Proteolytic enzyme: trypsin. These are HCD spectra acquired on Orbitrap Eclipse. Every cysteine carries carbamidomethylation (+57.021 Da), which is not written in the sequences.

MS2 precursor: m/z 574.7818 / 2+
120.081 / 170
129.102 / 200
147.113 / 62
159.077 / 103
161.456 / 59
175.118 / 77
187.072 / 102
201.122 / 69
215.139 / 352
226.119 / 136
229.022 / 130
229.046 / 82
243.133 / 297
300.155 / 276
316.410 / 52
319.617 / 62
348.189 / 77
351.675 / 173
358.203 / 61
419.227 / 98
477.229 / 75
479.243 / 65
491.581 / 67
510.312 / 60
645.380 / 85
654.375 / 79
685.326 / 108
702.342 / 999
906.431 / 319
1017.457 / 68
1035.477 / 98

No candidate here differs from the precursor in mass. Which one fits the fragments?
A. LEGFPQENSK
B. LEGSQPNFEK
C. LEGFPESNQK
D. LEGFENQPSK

A, peptide LEGFPQENSK. For the b and y ions, the match counts are 9 for A, 5 for B, 7 for C and 7 for D.

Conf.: very strong
Peaks accounted for: imm F 120.081, y_1-H2O 129.102, y_1 147.113, internal EG-CO 159.077, internal EG 187.072, a_2 215.139, internal PQ 226.119, b_2 243.133, b_3 300.155, y_3 348.189, y_6^2 351.675, y_4 477.229, y_6 702.342, y_8 906.431, y_9-H2O 1017.457, y_9 1035.477